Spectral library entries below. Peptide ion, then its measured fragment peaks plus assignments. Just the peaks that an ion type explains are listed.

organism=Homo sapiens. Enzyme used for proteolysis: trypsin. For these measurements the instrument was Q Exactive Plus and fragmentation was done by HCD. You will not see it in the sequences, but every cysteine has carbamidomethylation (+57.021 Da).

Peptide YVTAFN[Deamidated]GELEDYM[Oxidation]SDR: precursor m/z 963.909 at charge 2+
120.081 57 F immonium
136.076 94 Y immonium
173.092 23 int(TA)
175.119 41 y1+
235.144 100 a2+
263.139 63 b2+
320.160 23 int(TAF)
346.176 45 b3-H2O+
364.187 42 b3+
417.215 27 b4-H2O+
623.278 26 y5-CH4SO+
687.278 32 y5+
738.302 21 y6-CH4SO+
802.301 24 y6+
867.345 14 y7-CH4SO+
931.338 20 y7+
978.446 14 b9-H2O+
980.432 17 y8-CH4SO+
1044.426 23 y8+
1230.491 23 y10+
1281.526 54 y11-CH4SO+
1345.523 55 y11+
1428.587 30 y12-CH4SO+
1492.594 20 y12+
Match confidence: very high